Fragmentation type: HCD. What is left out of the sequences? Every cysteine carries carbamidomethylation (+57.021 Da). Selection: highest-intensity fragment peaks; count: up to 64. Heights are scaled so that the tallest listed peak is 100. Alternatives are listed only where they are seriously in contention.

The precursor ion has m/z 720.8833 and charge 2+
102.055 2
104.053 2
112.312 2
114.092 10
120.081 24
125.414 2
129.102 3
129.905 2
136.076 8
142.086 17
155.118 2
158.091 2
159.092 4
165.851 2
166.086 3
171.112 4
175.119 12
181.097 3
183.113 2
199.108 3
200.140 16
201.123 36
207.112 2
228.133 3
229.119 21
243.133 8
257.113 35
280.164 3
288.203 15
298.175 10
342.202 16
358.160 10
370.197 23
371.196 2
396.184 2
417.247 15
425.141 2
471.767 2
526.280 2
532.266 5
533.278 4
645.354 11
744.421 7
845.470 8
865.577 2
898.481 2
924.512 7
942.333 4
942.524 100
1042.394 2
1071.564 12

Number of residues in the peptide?
12 residues long.

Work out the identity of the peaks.
942.524 -> y8; 201.123 -> int(TV); 257.113 -> b2; 370.197 -> b3; 229.119 -> a2; 142.086 -> b1; 342.202 -> a3; 417.247 -> y3; 288.203 -> y2; 1071.564 -> y9; 175.119 -> y1; 645.354 -> y5; 358.160 -> int(DLE); 114.092 -> a1; 298.175 -> int(PTV); 845.470 -> y7; 243.133 -> int(LE); 924.512 -> y8-H2O; 744.421 -> y6; 532.266 -> y4; 171.112 -> int(PT-CO); 199.108 -> int(PT); 181.097 -> int(PT-H2O); 280.164 -> int(PTV-H2O); 183.113 -> int(TV-H2O); 471.767 -> y8^2; 158.091 -> y1-NH3; 102.055 -> E immonium

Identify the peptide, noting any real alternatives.
1. [+42.0106]-VDLEPTVIDEIR (very high, 99%)

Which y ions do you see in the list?
y1, y2, y3, y4, y5, y6, y7, y8 and y9.

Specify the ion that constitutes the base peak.
For m/z 942.524, the assignment is y8: the last 8 residues (PTVIDEIR), charge 1+.

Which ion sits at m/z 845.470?
Ion: y7. m/z: 845.470. Corresponds to the last 7 residues (TVIDEIR), charge 1+.